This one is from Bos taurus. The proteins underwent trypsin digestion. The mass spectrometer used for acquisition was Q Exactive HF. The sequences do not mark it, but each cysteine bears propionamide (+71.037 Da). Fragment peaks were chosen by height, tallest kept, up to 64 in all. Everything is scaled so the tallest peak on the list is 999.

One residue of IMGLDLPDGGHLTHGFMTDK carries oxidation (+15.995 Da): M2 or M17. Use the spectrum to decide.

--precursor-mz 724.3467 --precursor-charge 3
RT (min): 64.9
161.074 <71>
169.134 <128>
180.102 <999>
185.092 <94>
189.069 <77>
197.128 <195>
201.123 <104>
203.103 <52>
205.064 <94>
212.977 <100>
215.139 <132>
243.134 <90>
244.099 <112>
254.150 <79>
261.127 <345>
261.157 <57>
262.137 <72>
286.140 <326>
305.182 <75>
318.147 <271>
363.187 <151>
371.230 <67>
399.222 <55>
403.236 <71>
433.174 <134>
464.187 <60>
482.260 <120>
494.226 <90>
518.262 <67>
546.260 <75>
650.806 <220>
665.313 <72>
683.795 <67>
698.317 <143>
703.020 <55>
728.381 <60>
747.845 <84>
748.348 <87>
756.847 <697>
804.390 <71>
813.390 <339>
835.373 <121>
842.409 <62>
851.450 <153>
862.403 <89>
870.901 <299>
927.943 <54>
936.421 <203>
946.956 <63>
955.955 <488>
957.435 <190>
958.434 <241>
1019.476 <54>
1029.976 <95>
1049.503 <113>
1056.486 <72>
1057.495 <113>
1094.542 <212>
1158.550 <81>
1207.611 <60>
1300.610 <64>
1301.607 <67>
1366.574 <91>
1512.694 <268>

The modification is placed on M2, which gives IM[Oxidation]GLDLPDGGHLTHGFMTDK. Supporting ion data: b2 at 261.127, y14(2+) at 756.847 and y18(2+) at 955.955. Fit: M2, not M17.

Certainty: confident
Identified fragments: y2 +DK (262.137); y3 +T (363.187); y4 +M (494.226); y6 +GF (698.317); y7 +H (835.373); y8 +T (936.421); y9 +L (1049.503); y12 +GGH (1300.610); y12(2+) (650.806); y14 +PD (1512.694); y14(2+) (756.847); y15(2+) +L (813.390); y16(2+) +D (870.901); y18(2+) +GL (955.955); b2 +IM[Oxidation] (261.127); b3 +G (318.147); b5 +LD (546.260); y14-H2O(2+) (747.845); y15-H2O(2+) (804.390); y18-H2O(2+) (946.956); b2-CH4SO (197.128); b3-CH4SO (254.150); b5-CH4SO (482.260); a5 (518.262); internal M[Oxidation]G (205.064); internal LT (215.139); internal GLD (286.140); internal GLDL (399.222); internal M[Oxidation]GLD (433.174); internal PDGGH (464.187); y14-H2O(2+)+i (748.348); y12+i (1301.607)